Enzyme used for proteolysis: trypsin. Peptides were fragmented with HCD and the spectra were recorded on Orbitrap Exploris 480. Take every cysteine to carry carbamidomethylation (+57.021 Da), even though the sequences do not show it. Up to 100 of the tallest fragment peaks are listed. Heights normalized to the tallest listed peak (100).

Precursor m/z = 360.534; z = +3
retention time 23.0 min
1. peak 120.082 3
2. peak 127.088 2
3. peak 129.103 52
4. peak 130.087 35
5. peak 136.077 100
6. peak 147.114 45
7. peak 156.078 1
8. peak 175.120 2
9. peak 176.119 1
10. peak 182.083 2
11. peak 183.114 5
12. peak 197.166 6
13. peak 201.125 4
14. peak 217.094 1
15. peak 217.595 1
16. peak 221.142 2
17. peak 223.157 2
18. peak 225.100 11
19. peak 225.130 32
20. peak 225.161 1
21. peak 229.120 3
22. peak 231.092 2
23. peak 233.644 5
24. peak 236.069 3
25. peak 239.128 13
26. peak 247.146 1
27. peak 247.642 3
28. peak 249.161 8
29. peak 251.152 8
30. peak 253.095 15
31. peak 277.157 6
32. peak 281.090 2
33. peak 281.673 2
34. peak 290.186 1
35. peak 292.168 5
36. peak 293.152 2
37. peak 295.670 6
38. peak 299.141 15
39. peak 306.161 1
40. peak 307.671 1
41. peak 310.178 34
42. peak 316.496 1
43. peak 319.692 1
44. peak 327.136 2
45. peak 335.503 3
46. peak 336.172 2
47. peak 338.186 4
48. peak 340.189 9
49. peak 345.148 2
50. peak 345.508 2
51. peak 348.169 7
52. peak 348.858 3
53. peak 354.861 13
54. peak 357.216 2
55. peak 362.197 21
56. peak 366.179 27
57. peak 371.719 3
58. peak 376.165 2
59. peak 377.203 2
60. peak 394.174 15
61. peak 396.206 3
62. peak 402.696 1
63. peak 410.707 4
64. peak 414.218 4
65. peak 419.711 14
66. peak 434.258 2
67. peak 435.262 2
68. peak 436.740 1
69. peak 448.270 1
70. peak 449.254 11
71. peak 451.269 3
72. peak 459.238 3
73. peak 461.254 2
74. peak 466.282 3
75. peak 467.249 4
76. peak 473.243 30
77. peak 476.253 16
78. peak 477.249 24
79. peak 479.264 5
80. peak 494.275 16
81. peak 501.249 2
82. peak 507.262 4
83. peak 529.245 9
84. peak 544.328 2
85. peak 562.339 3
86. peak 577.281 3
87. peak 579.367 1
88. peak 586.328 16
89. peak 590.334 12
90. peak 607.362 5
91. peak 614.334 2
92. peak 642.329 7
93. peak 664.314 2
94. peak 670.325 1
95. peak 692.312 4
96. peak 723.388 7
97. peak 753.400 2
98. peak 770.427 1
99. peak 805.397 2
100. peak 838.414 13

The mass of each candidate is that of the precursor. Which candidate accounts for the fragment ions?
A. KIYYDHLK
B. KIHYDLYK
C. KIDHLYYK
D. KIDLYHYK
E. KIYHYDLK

Selected: C, KIDHLYYK. The counts of b and y ions that match are 6 for A, 7 for B, 15 for C, 10 for D and 6 for E.

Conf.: 0.99
Ions assigned:
y1-H2O: 129.10
y1-NH3: 130.09
immonium Y: 136.08
y1: 147.11
int(ID-CO): 201.13
int(HL-CO): 223.16
int(DH-CO): 225.10
b2-NH3: 225.16
int(ID): 229.12
b4-NH3++: 239.13
b4++: 247.64
int(LY-CO): 249.16
int(HL): 251.15
int(DH): 253.10
int(LY): 277.16
y2-H2O: 292.17
y2-NH3: 293.15
b5-NH3++: 295.67
int(YY-CO): 299.14
y2: 310.18
int(YY): 327.14
b3-NH3: 340.19
parent-NH3+++: 354.86
b3: 357.22
y5++: 362.20
int(IDH): 366.18
b6-NH3++: 377.20
y6-H2O++: 410.71
int(HLY): 414.22
y6++: 419.71
a4: 466.28
b7++: 467.25
y3: 473.24
y7++: 476.25
b4-NH3: 477.25
int(IDHL): 479.26
b4: 494.28
int(DHLY): 529.25
int(HLYY): 577.28
a5: 579.37
y4: 586.33
b5-NH3: 590.33
b5: 607.36
y5: 723.39
b6-NH3: 753.40
b6: 770.43
y6: 838.41